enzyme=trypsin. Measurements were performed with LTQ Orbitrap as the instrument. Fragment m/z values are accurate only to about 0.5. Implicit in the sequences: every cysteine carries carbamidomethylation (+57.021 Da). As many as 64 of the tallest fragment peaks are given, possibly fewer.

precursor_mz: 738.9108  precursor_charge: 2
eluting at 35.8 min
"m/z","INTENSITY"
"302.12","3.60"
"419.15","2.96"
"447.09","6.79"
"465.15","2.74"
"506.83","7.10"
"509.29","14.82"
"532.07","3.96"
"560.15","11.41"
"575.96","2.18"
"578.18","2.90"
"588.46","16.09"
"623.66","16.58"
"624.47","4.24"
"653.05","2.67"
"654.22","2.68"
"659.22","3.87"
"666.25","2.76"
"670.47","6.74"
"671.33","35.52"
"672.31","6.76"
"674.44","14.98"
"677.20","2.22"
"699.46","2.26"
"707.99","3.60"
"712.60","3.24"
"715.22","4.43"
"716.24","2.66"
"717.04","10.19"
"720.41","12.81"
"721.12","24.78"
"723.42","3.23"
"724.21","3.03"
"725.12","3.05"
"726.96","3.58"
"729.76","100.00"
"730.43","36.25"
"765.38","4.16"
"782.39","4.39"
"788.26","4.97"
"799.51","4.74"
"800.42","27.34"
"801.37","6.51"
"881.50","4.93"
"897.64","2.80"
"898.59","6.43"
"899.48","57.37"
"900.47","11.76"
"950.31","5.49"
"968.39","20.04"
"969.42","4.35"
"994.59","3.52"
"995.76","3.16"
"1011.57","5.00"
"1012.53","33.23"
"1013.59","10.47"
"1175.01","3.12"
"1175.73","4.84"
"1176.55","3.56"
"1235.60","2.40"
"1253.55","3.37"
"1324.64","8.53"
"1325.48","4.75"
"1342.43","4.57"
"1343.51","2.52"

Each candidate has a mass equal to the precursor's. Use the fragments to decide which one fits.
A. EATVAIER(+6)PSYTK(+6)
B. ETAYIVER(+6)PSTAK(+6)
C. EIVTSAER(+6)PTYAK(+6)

Option B. Matched b and y ions stand at 6 for A, 17 for B and 5 for C.

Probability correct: 0.99
Explained peaks: {"y5": 509.29, "y6 +R(+6)": 671.33, "y7 +E": 800.42, "y8 +V": 899.48, "y9 +I": 1012.53, "y9 2+": 506.83, "y10 +Y": 1175.73, "y10 2+": 588.46, "y11 2+ +A": 623.66, "y12 2+ +T": 674.44, "b3 +ETA": 302.12, "b4 +Y": 465.15, "b5 +I": 578.18, "b6 +V": 677.20, "b8 +ER(+6)": 968.39, "b11 +PST": 1253.55, "b12 +A": 1324.64, "y7-H2O": 782.39, "y8-H2O": 881.50, "y9-H2O": 994.59, "b4-H2O": 447.09, "b5-H2O": 560.15, "b6-H2O": 659.22, "b7-H2O": 788.26, "b11-H2O": 1235.60, "precursor-H2O 2+": 729.76, "y6 isotope": 672.31, "y7 isotope": 801.37, "y8 isotope": 900.47, "b8 isotope": 969.42, "y9 isotope": 1013.59, "y10 isotope": 1176.55, "b12 isotope": 1325.48}